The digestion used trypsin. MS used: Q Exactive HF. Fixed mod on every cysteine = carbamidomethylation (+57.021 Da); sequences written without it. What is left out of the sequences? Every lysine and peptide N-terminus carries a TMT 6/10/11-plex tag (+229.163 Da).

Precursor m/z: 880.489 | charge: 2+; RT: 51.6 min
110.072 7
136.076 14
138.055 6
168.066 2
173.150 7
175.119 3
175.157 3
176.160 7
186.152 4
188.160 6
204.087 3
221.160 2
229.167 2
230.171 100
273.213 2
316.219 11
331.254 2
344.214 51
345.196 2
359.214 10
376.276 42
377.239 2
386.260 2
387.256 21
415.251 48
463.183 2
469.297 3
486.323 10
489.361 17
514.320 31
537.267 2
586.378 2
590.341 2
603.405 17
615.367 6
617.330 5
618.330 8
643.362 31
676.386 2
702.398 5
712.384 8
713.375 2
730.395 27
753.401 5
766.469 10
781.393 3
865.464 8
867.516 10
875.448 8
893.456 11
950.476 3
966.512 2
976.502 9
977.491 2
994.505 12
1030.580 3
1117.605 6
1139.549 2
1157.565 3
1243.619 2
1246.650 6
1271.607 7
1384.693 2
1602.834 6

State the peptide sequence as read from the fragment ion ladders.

Precursor m/z = 880.489, charge = 2+, neutral mass = 1758.963 Da.

y series, read from the C-terminus, beginning at water plus a proton (19.018):
y1 376.276: +357.258 = K(+229.16)
y2 489.361: +113.085 = L/I
y3 603.405: +114.044 = N
y4 766.469: +163.064 = Y
y5 867.516: +101.047 = T
y6 1030.580: +163.064 = Y
y7 1117.605: +87.025 = S
y8 1246.650: +129.045 = E
Step from the last y ion to MH+: 513.32 = tentatively Q + R, after taking off the terminal +229.16, order unknown

b series, read from the N-terminus, beginning at a proton (1.007):
b1 344.214: +343.207 = N with the terminal +229.16
b2 415.251: +71.037 = A
b3 514.320: +99.069 = V
b4 643.362: +129.042 = E
b5 730.395: +87.033 = S
b6 893.456: +163.061 = Y
b7 994.505: +101.049 = T
b8 1157.565: +163.060 = Y
b9 1271.607: +114.042 = N
b10 1384.693: +113.086 = L/I
MH+ less water exceeds the last b ion by 357.27, corresponding to K(+229.16)

The matched sequence, NAVESYTYNIK, has a theoretical mass of 1758.956 Da. Caveat: nothing in these steps tells L from I.

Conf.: almost certain
Peak annotations:
intact tag 230.171
b1 344.214
b2 415.251
y1 376.276
b4 643.362
b3 514.320
b5 730.395
a2 387.256
y3 603.405
y2 489.361
imm Y 136.076
b7 994.505
b6 893.456
a1 316.219
a3 486.323
y4 766.469
y5 867.516
b7-H2O 976.502
a6 865.464
b6-H2O 875.448
b5-H2O 712.384
b9 1271.607
y7 1117.605
a4 615.367
y8 1246.650
a5 702.398
y6 1030.580
b8 1157.565
b8-H2O 1139.549
a7 966.512
y3-NH3 586.378
b10 1384.693
b5-NH3 713.375
a9 1243.619